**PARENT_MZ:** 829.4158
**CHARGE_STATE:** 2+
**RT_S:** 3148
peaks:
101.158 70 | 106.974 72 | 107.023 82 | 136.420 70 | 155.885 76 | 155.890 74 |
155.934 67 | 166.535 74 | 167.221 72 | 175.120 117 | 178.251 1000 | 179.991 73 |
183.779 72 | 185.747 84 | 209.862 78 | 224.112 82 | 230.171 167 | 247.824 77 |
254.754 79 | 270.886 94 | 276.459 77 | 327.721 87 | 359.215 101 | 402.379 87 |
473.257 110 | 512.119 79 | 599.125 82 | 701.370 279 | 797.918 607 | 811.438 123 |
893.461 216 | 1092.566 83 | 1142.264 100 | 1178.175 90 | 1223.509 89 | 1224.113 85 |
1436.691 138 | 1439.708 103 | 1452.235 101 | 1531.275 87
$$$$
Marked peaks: [(175.120, "y1"), (359.215, "b1"), (473.257, "b2"), (701.370, "b4"), (893.461, "y8-CH4SO"), (230.171, "whole tag")]
Match: [TMT6plex]-ENIDHM[Oxidation]GIEQAR
Conf.: 0.90
Close rivals: nothing close
Molecular formula: C65[13C]4H113N20[15N]O24S
Theoretical neutral mass: 1656.8093 Da
Mass error: +4.7 ppm
Explained intensity: 19%
Bonds covered: 4 of 11
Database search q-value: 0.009
Observed mass: 1656.817 Da

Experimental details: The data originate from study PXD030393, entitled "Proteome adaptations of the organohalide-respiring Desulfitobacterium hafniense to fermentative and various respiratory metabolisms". The sample is from Desulfitobacterium hafniense DCB-2. Sample conditions: strain: DCB-2; material: cells; extract: OFF-Gel peptide fraction; fraction: 02. The proteins had been digested by trypsin. Which instrument and fragmentation? Orbitrap Fusion Lumos and HCD.